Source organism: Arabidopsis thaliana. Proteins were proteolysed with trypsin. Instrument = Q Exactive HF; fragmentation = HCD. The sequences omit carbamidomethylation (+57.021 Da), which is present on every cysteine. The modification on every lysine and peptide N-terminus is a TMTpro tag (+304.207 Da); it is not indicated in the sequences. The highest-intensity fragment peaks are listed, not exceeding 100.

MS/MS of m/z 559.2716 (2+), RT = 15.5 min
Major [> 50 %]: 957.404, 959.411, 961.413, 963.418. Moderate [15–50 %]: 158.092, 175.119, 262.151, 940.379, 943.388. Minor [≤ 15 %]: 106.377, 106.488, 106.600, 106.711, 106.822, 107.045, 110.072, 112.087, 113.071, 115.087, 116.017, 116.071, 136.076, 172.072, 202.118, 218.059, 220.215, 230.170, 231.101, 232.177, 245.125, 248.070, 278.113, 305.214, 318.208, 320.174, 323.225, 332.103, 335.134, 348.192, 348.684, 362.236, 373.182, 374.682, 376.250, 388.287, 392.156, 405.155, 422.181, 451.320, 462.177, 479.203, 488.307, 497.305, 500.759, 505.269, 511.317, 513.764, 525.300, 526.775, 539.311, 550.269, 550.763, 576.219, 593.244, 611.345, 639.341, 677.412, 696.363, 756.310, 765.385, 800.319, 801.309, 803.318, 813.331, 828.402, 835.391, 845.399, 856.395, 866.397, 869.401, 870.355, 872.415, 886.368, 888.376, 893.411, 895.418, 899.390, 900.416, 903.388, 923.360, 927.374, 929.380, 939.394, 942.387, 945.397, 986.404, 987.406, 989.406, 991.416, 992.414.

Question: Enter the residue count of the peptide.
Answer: Length: 7 residues.

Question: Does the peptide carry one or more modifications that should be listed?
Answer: No.

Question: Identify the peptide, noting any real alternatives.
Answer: GYNGCSR
Estimated confidence: 0.99
Competing matches: none in contention

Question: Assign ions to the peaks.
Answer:
m/z 175.119: y1
m/z 158.092: y1-NH3
m/z 262.151: y2
m/z 696.363: b4
m/z 525.300: b2
m/z 245.125: y2-NH3
m/z 112.087: immonium R-NH3
m/z 136.076: immonium Y
m/z 362.236: b1
m/z 479.203: y4
m/z 576.219: y5-NH3
m/z 639.341: b3
m/z 305.214: intact tag
m/z 856.395: b5
m/z 462.177: y4-NH3
m/z 405.155: y3-NH3
m/z 828.402: a5
m/z 756.310: y6
m/z 335.134: YNG internal
m/z 593.244: y5
m/z 332.103: NGC internal
m/z 550.269: precursor-H2O++
m/z 497.305: a2
m/z 422.181: y3
m/z 550.763: precursor-NH3++
m/z 611.345: a3
m/z 231.101: y4-H2O++

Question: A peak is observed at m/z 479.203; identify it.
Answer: m/z 479.203 is labelled y4, which refers to the last 4 residues (GCSR), charge 1+.

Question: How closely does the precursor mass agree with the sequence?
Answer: Calculated m/z: 559.2726; error: -1.8 ppm.

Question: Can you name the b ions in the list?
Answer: b1, b2, b3, b4 and b5.

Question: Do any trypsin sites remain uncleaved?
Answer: The peptide contains none.